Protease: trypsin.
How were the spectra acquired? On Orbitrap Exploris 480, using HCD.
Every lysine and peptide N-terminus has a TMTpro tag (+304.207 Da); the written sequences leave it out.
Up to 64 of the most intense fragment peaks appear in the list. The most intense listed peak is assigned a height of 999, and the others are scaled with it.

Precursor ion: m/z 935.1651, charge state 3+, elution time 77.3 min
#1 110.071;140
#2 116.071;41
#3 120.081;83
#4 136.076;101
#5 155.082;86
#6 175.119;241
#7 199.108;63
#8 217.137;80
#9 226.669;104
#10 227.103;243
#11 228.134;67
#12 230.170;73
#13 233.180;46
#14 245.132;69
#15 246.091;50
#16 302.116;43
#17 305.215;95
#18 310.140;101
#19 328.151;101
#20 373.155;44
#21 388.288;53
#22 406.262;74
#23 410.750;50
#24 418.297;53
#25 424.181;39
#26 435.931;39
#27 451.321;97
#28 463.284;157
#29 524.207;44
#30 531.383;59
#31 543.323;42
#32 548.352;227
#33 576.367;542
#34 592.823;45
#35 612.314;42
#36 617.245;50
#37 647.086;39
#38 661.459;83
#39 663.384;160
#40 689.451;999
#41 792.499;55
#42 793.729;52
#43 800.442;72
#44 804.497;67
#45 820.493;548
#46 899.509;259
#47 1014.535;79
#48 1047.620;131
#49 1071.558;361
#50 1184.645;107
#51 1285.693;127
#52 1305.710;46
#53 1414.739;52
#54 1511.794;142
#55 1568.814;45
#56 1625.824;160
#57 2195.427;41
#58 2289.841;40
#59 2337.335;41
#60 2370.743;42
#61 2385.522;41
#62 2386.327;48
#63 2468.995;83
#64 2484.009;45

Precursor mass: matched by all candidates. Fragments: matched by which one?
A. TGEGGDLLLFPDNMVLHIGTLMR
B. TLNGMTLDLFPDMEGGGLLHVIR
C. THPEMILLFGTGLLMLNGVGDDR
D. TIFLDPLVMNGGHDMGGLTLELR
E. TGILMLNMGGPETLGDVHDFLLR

TGILMLNMGGPETLGDVHDFLLR, choice E.

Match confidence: 99%
Peak identities: imm. H (110.071), imm. F (120.081), internal GP (155.082), y1+ (175.119), internal PE-CO (199.108), internal LM-CO (217.137), internal PE (227.103), internal LN (228.134), internal LM (245.132), internal NM (246.091), tag ion (305.215), internal PET-H2O (310.140), internal PET (328.151), b1+ (406.262), b2+ (463.284), y4+ (548.352), b3+ (576.367), y10++ (592.823), a4+ (661.459), y5+ (663.384), b4+ (689.451), a5+ (792.499), y6+ (800.442), b5+ (820.493), y7+ (899.509), y8+ (1014.535), b7+ (1047.620), y9+ (1071.558), y10+ (1184.645), y11+ (1285.693), y12+ (1414.739), y13+ (1511.794), y14+ (1568.814), y15+ (1625.824)